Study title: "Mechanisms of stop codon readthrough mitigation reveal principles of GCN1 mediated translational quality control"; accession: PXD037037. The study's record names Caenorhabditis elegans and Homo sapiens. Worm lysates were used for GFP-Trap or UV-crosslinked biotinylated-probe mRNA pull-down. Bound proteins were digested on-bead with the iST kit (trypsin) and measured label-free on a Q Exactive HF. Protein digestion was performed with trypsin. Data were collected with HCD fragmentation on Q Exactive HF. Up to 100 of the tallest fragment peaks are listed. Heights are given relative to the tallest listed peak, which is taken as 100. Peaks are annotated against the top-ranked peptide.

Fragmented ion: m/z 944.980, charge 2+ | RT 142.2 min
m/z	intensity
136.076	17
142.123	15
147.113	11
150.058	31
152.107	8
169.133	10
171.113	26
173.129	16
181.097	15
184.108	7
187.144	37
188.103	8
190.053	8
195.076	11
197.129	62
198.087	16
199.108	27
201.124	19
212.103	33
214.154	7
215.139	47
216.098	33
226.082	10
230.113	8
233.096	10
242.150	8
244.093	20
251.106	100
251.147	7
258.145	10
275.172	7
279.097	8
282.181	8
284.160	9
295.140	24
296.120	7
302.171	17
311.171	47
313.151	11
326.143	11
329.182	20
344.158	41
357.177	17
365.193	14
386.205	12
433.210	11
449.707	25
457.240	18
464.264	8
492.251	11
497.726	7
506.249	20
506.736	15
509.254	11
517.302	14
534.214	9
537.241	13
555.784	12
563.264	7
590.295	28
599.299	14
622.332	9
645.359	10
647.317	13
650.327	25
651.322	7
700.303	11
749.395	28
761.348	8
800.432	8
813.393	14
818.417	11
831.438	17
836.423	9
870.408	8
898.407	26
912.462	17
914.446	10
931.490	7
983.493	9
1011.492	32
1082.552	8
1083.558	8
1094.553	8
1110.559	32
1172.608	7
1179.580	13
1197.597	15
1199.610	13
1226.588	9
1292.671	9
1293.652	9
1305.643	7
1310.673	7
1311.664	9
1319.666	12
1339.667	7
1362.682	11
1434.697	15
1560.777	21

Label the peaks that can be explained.
251.106 (y2) | 197.129 (b2-H2O) | 311.171 (b3-H2O) | 215.139 (b2) | 187.144 (a2) | 150.058 (y1) | 295.140 (int(TNP-H2O)) | 1560.777 (y14) | 329.182 (b3) | 136.076 (immonium Y) | 302.171 (int(SLT)) | 365.193 (int(LNH)) | 1199.610 (y11) | 433.210 (y4-H2O) | 1362.682 (y12) | 313.151 (int(TNP)) | 645.359 (y6-H2O) | 233.096 (y2-H2O) | 1311.664 (a12) | 1226.588 (b11) | 284.160 (int(SLT-H2O)) | 464.264 (int(NHLV)) | 800.432 (y7) | 1339.667 (b12)

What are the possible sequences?
LTNPTYGDLNHLVSLTM
Confidence: confident, 99%

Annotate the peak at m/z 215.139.
At m/z 215.139: b2, corresponding to the first 2 residues (LT), charge 1+.

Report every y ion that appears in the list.
y1, y2, y7, y11, y12 and y14.

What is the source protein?
Tubulin beta-2 chain (tbb-2, P52275, Caenorhabditis elegans), residues 217 to 233; it is shared, with other genes numbering 1.

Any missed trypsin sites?
It has none.